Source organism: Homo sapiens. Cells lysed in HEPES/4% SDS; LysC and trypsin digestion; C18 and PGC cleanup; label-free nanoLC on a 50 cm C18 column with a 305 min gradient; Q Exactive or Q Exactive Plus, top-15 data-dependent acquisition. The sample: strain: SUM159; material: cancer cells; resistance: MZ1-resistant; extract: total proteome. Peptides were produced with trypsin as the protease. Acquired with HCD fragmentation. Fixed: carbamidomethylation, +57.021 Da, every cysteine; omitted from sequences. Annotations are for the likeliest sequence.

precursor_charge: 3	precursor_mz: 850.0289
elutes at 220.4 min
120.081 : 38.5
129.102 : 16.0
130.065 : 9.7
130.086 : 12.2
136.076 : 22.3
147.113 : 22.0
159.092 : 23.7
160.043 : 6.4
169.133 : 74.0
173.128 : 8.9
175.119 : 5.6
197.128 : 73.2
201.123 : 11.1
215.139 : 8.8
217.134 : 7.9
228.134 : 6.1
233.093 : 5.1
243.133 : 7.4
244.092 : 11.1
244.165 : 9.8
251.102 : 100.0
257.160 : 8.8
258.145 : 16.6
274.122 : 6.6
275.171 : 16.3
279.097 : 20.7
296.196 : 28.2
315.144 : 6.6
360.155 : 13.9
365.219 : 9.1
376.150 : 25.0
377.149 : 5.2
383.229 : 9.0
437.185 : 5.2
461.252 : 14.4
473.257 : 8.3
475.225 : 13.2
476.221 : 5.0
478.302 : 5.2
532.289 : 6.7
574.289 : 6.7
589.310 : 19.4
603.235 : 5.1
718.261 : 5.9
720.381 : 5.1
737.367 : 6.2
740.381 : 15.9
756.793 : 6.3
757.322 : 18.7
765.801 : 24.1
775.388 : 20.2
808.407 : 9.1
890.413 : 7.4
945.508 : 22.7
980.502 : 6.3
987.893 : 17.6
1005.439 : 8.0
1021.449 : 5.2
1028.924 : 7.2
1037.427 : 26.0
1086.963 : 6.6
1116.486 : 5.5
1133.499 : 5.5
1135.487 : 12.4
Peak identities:
147.113 y1 +K
275.171 y2 +Q
461.252 y3 +W
532.289 y4 +A
589.310 y5 +G
775.388 y6 +W
890.413 y7 +D
1005.439 y8 +D
1133.499 y9 +Q
987.893 y16^2
1037.427 y17^2 +V
1086.963 y18^2 +V
1135.487 y19^2 +P
279.097 b2 +DY
376.150 b3 +P
574.289 b5 +VV
129.102 y1-H2O
130.086 y1-NH3
257.160 y2-H2O
258.145 y2-NH3
1028.924 y17-NH3^2
251.102 a2
169.133 PV-CO internal
173.128 SI-CO internal
197.128 PV internal
201.123 SI internal
215.139 IE-CO internal
243.133 IE internal
244.092 DQ internal
296.196 PVV internal
315.144 WQ internal
360.155 PFD internal
383.229 PVVS internal
120.081 immonium F
136.076 immonium Y
159.092 immonium W
Interpretation: DYPVVSIEDPFDQDDWGAWQK, carrying a calcium ion in place of two protons (+37.947 Da) at an undetermined site, probable